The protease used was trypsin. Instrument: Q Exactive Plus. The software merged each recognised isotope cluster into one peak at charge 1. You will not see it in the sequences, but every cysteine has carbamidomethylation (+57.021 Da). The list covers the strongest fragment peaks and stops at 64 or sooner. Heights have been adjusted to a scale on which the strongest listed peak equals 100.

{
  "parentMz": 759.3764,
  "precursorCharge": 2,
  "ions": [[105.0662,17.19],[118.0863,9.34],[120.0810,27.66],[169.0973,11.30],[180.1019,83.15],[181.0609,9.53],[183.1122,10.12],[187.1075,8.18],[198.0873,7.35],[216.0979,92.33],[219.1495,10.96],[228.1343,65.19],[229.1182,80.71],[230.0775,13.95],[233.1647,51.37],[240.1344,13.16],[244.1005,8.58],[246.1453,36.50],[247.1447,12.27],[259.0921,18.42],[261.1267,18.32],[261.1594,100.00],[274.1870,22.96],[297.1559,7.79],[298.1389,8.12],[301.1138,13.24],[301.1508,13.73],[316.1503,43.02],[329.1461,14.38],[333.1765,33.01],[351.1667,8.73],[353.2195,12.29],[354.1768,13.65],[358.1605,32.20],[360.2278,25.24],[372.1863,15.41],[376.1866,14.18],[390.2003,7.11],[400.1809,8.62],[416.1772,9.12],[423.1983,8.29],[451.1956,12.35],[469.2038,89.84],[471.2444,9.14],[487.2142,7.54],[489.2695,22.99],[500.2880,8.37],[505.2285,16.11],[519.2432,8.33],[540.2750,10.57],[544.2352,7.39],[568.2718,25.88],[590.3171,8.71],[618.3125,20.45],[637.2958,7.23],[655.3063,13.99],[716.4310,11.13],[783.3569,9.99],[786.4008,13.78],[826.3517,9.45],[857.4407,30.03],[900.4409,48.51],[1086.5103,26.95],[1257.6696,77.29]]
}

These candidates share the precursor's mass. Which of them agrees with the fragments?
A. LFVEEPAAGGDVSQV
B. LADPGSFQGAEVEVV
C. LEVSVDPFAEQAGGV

Which one? A, LFVEEPAAGGDVSQV. In terms of matched b and y ions, the counts are 11 for A, 1 for B and 1 for C.

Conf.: very strong
Peak identities: 118.09 y1 | 246.15 y2 | 333.18 y3 | 900.44 y10 | 261.16 b2 | 360.23 b3 | 489.27 b4 | 618.31 b5 | 786.40 b7 | 857.44 b8 | 1086.51 b11 | 228.13 y2-H2O | 229.12 y2-NH3 | 316.15 y3-NH3 | 233.16 a2 | 590.32 a5 | 230.08 GGD internal | 240.13 PAA internal | 297.16 PAAG internal | 298.14 EPA internal | 301.11 AGGD internal | 329.15 GGDV internal | 354.18 PAAGG internal | 358.16 VEE internal | 376.19 FVE internal | 469.20 PAAGGD internal | 505.23 FVEE internal | 120.08 imm(F)